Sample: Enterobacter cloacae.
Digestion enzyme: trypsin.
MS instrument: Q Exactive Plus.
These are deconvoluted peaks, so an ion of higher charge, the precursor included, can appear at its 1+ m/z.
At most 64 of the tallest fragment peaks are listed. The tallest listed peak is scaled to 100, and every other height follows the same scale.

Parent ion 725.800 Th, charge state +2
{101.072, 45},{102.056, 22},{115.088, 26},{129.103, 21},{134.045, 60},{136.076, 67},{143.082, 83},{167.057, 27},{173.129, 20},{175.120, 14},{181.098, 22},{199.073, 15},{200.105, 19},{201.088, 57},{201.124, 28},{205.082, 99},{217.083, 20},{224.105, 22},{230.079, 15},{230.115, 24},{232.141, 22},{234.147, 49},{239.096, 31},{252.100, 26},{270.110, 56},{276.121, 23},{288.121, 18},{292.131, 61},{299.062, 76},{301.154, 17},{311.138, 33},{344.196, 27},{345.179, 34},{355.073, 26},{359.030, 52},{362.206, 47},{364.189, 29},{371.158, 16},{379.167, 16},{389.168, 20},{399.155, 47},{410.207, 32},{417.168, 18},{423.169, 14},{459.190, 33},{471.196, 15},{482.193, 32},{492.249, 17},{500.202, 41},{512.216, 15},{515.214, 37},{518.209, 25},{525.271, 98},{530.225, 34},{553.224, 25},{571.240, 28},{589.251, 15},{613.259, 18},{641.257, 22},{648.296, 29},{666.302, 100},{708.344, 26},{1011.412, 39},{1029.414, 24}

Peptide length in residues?
14 amino acid residues.

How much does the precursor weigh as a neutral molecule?
1449.585 Da = 2 × (m/z − 1.00728).

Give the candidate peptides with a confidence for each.
ESAETAQDNTQAAD
Confidence: confident, 99%

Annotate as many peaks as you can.
m/z 101.07: immonium Q
m/z 102.06: a1
m/z 134.05: y1
m/z 199.07: b2-H2O
m/z 205.08: y2
m/z 217.08: b2
m/z 270.11: b3-H2O
m/z 276.12: y3
m/z 288.12: b3
m/z 301.15: int(TAQ)
m/z 389.17: a4
m/z 399.16: b4-H2O
m/z 417.17: b4
m/z 459.19: int(QDNT)
m/z 500.20: b5-H2O
m/z 518.21: b5
m/z 571.24: b6-H2O
m/z 589.25: b6
m/z 1029.41: b10-H2O

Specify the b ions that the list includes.
b2, b3, b4, b5 and b6.

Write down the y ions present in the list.
y1, y2 and y3.

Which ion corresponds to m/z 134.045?
The peak at m/z 134.045 is y1: the last residue (D), charge 1+.